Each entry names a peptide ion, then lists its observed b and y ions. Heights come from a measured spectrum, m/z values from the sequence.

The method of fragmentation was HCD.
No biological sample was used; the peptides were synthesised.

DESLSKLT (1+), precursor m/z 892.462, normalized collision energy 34
233.150 4 y(2)
245.077 58 b(2)
332.109 100 b(3)
361.245 30 y(3)
445.193 21 b(4)
448.277 20 y(4)
532.225 30 b(5)
561.361 3 y(5)
648.393 4 y(6)
660.320 7 b(6)
773.404 47 b(7)
777.435 2 y(7)

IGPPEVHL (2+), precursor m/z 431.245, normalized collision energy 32
132.102 9 y(1)
171.113 17 b(2)
269.161 65 y(2)
297.666 13 y(5)^2+
346.192 73 y(6)^2+
368.229 22 y(3)
497.272 5 y(4)
594.325 100 y(5)
691.377 37 y(6)
730.388 5 b(7)
748.399 41 y(7)

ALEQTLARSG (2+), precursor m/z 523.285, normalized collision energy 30
163.071 7 y(2)
185.128 82 b(2)
252.150 2 y(5)^2+
302.674 2 y(6)^2+
314.171 18 b(3)
319.172 30 y(3)
366.704 5 y(7)^2+
390.210 71 y(4)
431.225 7 y(8)^2+
442.230 5 b(4)
487.767 4 y(9)^2+
503.294 56 y(5)
543.277 7 b(5)
604.341 100 y(6)
656.361 2 b(6)
732.400 85 y(7)
861.442 95 y(8)
883.500 3 b(8)
974.527 2 y(9)

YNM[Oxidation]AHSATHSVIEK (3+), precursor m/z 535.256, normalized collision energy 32
147.113 60 y(1)
276.155 36 y(2)
278.114 48 b(2)
356.703 37 y(6)^2+
389.239 33 y(3)
407.227 5 y(7)^2+
425.149 18 b(3)
486.261 28 y(9)^2+
488.308 18 y(4)
515.214 24 b(9)^2+
554.791 73 y(10)^2+
558.730 47 b(10)^2+
575.340 62 y(5)
590.309 52 y(11)^2+
608.264 27 b(11)^2+
633.245 5 b(5)
663.827 78 y(12)^2+
664.806 11 b(12)^2+
720.849 100 y(13)^2+
729.328 16 b(13)^2+
791.314 6 b(7)
813.446 13 y(7)
884.484 15 y(8)
892.362 15 b(8)
971.516 34 y(9)
1108.575 9 y(10)
1179.612 8 y(11)

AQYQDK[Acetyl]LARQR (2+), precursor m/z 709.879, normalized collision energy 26
175.119 15 y(1)
200.103 21 b(2)
303.178 8 y(2)
363.166 5 b(3)
407.256 100 y(6)^2+
464.770 2 y(7)^2+
528.799 5 y(8)^2+
606.252 9 b(5)
610.331 15 y(9)^2+
674.360 4 y(10)^2+
776.357 2 b(6)
813.505 13 y(6)
960.479 1 b(8)
1116.580 8 b(9)
1244.638 13 b(10)

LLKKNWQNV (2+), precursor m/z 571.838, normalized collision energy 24
118.086 3 y(1)
227.175 44 b(2)
232.129 53 y(2)
242.186 3 b(4)^2+
355.270 3 b(3)
360.188 12 y(3)
456.277 19 b(7)^2+
458.754 100 y(7)^2+
483.365 10 b(4)
513.298 71 b(8)^2+
515.296 54 y(8)^2+
546.267 10 y(4)
597.408 13 b(5)
660.310 8 y(5)
783.488 17 b(6)
788.405 45 y(6)
911.546 62 b(7)
916.500 94 y(7)
1029.584 4 y(8)

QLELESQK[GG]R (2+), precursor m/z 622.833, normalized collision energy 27
175.119 16 y(1)
242.150 27 b(2)
371.193 24 b(3)
417.257 15 y(2)
437.741 16 y(6)^2+
502.262 10 y(7)^2+
545.315 16 y(3)
558.804 8 y(8)^2+
613.319 7 b(5)
632.347 100 y(4)
761.390 90 y(5)
874.474 67 y(6)
1003.517 93 y(7)
1116.601 7 y(8)

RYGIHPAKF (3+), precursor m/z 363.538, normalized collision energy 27
166.086 22 y(1)
231.639 24 y(4)^2+
294.181 21 y(2)
300.169 17 y(5)^2+
314.172 26 b(5)^2+
320.172 8 b(2)
362.698 7 b(6)^2+
365.218 10 y(3)
377.193 15 b(3)
398.217 19 b(7)^2+
462.271 89 y(4)
490.277 100 b(4)
599.330 14 y(5)
627.336 46 b(5)
795.426 4 b(7)

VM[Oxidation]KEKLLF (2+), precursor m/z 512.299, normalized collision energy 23
166.086 29 y(1)
247.111 17 b(2)
279.170 11 y(2)
373.217 2 b(6)^2+
375.206 2 b(3)
389.247 2 y(6)^2+
429.760 100 b(7)^2+
462.765 22 y(7)^2+
504.249 3 b(4)
520.349 3 y(4)
632.344 5 b(5)
649.392 7 y(5)
745.428 9 b(6)
777.487 35 y(6)
858.512 14 b(7)
924.522 2 y(7)

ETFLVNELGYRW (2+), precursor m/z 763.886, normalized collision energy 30
205.097 5 y(1)
231.098 31 b(2)
361.198 24 y(2)
378.166 74 b(3)
491.250 27 b(4)
524.262 13 y(3)
581.283 63 y(4)
590.318 5 b(5)
694.367 37 y(5)
704.361 1 b(6)
823.410 22 y(6)
833.404 3 b(7)
937.453 100 y(7)
1036.521 66 y(8)
1149.605 25 y(9)
1296.674 10 y(10)

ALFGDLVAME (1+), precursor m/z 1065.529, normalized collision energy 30
148.060 6 y(1)
185.128 31 b(2)
279.101 17 y(2)
332.197 19 b(3)
389.218 9 b(4)
504.245 100 b(5)
617.329 70 b(6)
716.398 37 b(7)
787.435 22 b(8)

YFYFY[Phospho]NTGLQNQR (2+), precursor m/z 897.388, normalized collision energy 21
175.119 7 y(1)
303.178 6 y(2)
311.139 31 b(2)
417.220 19 y(3)
474.202 24 b(3)
545.279 24 y(4)
621.271 8 b(4)
658.363 8 y(5)
660.790 12 y(10)^2+
715.385 34 y(6)
742.322 100 y(11)^2+
815.856 9 y(12)^2+
816.432 16 y(7)
864.300 15 b(5)
930.475 24 y(8)
978.343 8 b(6)
1079.391 12 b(7)
1136.412 3 b(8)
1173.505 28 y(9)
1249.497 9 b(9)
1320.573 32 y(10)
1377.555 7 b(10)
1483.637 11 y(11)
1491.598 3 b(11)
1619.657 3 b(12)

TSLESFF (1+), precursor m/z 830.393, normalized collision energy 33
166.086 47 y(1)
189.087 83 b(2)
302.171 69 b(3)
313.155 100 y(2)
400.187 11 y(3)
431.214 81 b(4)
518.246 47 b(5)
529.229 11 y(4)
665.314 14 b(6)